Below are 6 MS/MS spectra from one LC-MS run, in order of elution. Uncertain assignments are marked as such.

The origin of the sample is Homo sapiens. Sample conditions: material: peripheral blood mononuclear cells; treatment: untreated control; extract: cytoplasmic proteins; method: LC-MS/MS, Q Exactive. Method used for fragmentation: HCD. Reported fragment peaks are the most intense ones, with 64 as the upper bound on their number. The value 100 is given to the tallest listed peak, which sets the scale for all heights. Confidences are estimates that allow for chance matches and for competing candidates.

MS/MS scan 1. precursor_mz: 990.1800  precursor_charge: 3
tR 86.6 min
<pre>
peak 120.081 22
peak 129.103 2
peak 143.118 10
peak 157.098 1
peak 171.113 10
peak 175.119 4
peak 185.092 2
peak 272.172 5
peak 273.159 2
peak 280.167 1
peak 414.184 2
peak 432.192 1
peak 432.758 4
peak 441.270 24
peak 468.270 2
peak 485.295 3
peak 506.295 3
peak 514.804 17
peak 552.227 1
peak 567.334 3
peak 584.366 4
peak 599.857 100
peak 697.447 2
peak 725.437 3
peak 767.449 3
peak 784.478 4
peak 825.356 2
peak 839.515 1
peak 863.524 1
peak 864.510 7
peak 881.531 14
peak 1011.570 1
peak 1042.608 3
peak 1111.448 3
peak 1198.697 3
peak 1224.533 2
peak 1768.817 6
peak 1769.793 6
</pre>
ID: [+42.0106]-DNGSGLVKAGFAGDDAPRAVFPSIVGRPR
Estimated confidence: 90%
Molecular formula: C130H206N40O40
Intensity explained: 89%
Cleavages seen: 9 of 28
Peak annotations:
- imm. F, 120.08
- int(VG-CO), 129.10
- int(GL-CO), 143.12
- int(VG), 157.10
- int(GL), 171.11
- y1, 175.12
- int(PS), 185.09
- y2, 272.17
- y8-NH3++, 432.76
- y8++, 441.27
- y4-NH3, 468.27
- y4, 485.30
- y9-NH3++, 506.30
- y9++, 514.80
- y5-NH3, 567.33
- y5, 584.37
- y11++, 599.86
- y6, 697.45
- y7-NH3, 767.45
- y7, 784.48
- y8-H2O, 863.52
- y8-NH3, 864.51
- y8, 881.53
- y9-NH3, 1011.57
- y11, 1198.70

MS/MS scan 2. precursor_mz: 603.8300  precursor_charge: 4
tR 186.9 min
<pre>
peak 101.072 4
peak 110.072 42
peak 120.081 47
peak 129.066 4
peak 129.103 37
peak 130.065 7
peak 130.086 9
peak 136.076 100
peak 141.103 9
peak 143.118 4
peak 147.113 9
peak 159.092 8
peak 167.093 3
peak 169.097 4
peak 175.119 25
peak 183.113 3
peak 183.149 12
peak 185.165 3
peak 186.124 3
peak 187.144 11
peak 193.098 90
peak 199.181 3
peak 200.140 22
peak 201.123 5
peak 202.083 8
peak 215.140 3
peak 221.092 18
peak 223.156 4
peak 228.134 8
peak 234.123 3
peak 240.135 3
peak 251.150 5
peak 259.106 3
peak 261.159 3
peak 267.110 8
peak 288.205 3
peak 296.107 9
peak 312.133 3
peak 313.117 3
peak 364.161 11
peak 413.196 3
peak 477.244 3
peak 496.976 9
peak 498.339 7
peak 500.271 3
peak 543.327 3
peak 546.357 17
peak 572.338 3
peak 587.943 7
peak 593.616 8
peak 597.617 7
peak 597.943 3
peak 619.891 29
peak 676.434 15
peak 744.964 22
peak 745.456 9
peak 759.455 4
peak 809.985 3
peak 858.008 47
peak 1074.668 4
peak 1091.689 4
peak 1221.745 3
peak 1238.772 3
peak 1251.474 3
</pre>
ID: GYAGSNFPEHIFPALVGRPIIR with an M+1 precursor
Estimated confidence: 85%
Molecular formula: C113H171N31O28
Intensity explained: 71%
Cleavages seen: 9 of 21
Peak annotations:
- int(AG-CO), 101.07
- imm. H, 110.07
- imm. F, 120.08
- int(AG), 129.07
- imm. Y, 136.08
- int(PA-CO), 141.10
- int(PA), 169.10
- y1, 175.12
- a2, 193.10
- int(SN), 202.08
- b2, 221.09
- int(HI-CO), 223.16
- int(HI), 251.15
- int(GSN), 259.11
- int(IF), 261.16
- int(EH), 267.11
- y2, 288.21
- int(PEH), 364.16
- int(PEHI), 477.24
- y13+++, 496.98
- y4, 498.34
- y10++, 546.36
- y15+++, 572.34
- y11++, 619.89
- y12++, 676.43
- y13++, 744.96
- y15++, 858.01
- y10-NH3, 1074.67
- y10, 1091.69
- y11-NH3, 1221.75
- y11, 1238.77

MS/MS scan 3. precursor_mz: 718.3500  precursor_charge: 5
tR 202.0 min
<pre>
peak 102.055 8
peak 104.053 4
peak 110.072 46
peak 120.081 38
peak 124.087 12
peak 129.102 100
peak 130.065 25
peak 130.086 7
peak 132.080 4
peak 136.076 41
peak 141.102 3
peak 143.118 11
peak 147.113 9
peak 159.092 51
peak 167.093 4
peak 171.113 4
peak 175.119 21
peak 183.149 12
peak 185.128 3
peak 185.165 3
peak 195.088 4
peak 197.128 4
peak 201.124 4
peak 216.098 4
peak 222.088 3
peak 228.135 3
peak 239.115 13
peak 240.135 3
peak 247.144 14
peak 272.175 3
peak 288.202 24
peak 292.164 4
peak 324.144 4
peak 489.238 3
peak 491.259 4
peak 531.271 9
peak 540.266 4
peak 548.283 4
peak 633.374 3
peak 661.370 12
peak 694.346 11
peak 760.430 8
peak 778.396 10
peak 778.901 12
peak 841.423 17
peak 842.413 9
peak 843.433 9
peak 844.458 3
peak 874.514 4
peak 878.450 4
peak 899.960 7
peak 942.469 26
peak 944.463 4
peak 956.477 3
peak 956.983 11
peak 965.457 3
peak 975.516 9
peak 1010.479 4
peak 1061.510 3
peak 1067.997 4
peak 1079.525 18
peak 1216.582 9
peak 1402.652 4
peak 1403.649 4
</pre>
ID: KYPIEHGIVTNWDDM[+15.9949]EKIWHHTFYNELR
Estimated confidence: 90%
Molecular formula: C165H235N43O46S
Intensity explained: 55%
Cleavages seen: 9 of 27
Peak annotations:
- imm. E, 102.06
- imm. M, 104.05
- imm. H, 110.07
- imm. F, 120.08
- imm. Y, 136.08
- int(GI-CO), 143.12
- imm. W, 159.09
- int(HG-CO), 167.09
- int(GI), 171.11
- y1, 175.12
- int(HG), 195.09
- int(VT), 201.12
- int(TN), 216.10
- int(HT), 239.12
- y2, 288.20
- b2, 292.16
- int(WH), 324.14
- y8-H2O++, 531.27
- y8++, 540.27
- y5, 694.35
- y6, 841.42
- y13-NH3++, 878.45
- y7, 942.47
- b23+++, 965.46
- y8-H2O, 1061.51
- y8, 1079.53
- y9, 1216.58
- y10, 1402.65
- y10 13C, 1403.65

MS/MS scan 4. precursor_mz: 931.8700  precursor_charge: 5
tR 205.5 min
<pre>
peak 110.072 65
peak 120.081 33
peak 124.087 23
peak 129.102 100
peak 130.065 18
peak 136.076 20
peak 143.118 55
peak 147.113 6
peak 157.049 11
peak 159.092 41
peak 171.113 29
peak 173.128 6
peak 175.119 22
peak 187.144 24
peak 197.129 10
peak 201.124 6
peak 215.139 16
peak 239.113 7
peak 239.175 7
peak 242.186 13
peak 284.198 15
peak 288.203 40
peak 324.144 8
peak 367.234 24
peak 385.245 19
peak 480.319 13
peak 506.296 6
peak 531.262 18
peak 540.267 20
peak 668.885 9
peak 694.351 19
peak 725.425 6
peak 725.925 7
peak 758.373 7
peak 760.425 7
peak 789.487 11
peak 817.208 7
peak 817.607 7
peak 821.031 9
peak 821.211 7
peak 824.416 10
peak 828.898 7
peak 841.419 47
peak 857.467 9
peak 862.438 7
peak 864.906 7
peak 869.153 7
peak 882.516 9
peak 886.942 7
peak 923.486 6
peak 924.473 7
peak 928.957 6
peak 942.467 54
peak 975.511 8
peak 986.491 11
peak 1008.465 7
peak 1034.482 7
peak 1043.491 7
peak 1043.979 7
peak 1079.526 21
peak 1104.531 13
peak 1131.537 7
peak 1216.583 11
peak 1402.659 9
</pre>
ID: AQSKRGILTLKYPIEHGIVTNWDDM[+15.9949]EKIWHHTFYNELR
Estimated confidence: 90%
Molecular formula: C212H320N58O59S
Intensity explained: 61%
Cleavages seen: 10 of 37
Peak annotations:
- imm. H, 110.07
- imm. F, 120.08
- imm. Y, 136.08
- int(GI-CO), 143.12
- imm. W, 159.09
- int(GI), 171.11
- int(VT-CO), 173.13
- y1, 175.12
- int(LT-CO), 187.14
- int(LT-H2O), 197.13
- int(VT), 201.12
- int(LT), 215.14
- int(HT), 239.11
- int(LK), 242.19
- int(GIL), 284.20
- y2, 288.20
- int(WH), 324.14
- int(GILT), 385.25
- int(TLKY), 506.30
- y8-H2O++, 531.26
- y8++, 540.27
- y5, 694.35
- y11++, 758.37
- y6, 841.42
- y13++, 886.94
- y7, 942.47
- y8, 1079.53
- y9, 1216.58
- y10, 1402.66

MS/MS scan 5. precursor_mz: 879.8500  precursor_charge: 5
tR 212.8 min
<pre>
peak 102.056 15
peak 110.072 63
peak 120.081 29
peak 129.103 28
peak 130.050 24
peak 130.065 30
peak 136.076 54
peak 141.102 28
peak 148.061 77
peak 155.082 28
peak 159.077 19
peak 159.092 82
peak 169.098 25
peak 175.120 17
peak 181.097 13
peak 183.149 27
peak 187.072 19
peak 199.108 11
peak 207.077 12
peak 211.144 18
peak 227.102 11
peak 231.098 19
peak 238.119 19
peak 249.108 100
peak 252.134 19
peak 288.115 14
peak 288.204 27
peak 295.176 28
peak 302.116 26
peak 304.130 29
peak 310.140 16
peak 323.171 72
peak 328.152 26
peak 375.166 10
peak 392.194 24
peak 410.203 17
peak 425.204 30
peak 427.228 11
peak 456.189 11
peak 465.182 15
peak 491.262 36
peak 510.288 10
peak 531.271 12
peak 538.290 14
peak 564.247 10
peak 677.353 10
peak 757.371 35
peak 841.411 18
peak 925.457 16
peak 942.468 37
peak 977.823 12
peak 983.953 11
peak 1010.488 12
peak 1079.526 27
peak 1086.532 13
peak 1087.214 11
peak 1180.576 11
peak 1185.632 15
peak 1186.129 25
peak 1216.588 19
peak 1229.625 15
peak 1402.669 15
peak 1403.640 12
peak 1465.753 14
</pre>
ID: [+42.0106]-KRGILTLKYPIEHGIVTNWDDMEKIWHHTFYNELR
Estimated confidence: 55%
Peak annotations:
- imm. E, 102.06
- imm. H, 110.07
- imm. F, 120.08
- imm. Y, 136.08
- imm. W, 159.09
- y1, 175.12
- y2, 288.20
- y7, 942.47
- y8, 1079.53
- b29+++, 1185.63
- y9, 1216.59
- y10, 1402.67
- prec+++, 1465.75

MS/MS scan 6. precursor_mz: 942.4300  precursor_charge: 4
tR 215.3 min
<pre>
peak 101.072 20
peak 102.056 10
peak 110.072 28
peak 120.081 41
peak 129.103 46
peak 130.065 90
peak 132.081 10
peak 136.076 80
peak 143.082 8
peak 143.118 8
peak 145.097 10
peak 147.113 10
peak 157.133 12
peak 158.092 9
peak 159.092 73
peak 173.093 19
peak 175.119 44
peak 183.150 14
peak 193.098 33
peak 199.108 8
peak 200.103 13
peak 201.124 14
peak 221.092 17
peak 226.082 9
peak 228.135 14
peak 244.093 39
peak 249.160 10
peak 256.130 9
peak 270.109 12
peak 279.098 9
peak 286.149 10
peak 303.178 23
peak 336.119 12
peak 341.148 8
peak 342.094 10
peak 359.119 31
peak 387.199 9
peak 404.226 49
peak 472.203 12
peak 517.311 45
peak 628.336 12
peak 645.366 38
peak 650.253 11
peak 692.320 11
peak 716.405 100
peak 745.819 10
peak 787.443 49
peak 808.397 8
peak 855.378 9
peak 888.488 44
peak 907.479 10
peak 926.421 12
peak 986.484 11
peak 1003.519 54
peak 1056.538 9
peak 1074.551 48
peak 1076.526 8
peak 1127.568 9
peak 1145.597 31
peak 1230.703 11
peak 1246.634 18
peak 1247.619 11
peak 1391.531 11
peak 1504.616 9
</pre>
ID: GYDQDAYDGKDYIALN[+0.9840]EDLSSWTAADTAAQITQR
Estimated confidence: 80%
Other contenders: GYDQDAYDGKDYIALNEDLSSWTAADTAAQITQR with an M+1 precursor - 10%; GYDQ[+0.9840]DAYDGKDYIALNEDLSSWTAADTAAQITQR - 10%
Peak annotations, assuming the first:
- imm. Q, 101.07
- imm. E, 102.06
- imm. Y, 136.08
- int(AA), 143.08
- int(TA-CO), 145.10
- y1-NH3, 158.09
- imm. W, 159.09
- int(TA), 173.09
- y1, 175.12
- a2, 193.10
- int(AQ), 200.10
- int(LS), 201.12
- b2, 221.09
- int(DQ), 244.09
- int(YD), 279.10
- y2-NH3, 286.15
- y2, 303.18
- b3, 336.12
- int(DQD), 359.12
- y3-NH3, 387.20
- y3, 404.23
- y4, 517.31
- y5-NH3, 628.34
- y5, 645.37
- y6, 716.41
- y7, 787.44
- y8, 888.49
- y9-NH3, 986.48
- y9, 1003.52
- y10-H2O, 1056.54
- y10, 1074.55
- y11-H2O, 1127.57
- y11, 1145.60
- y12, 1246.63
- b12, 1391.53
- b13, 1504.62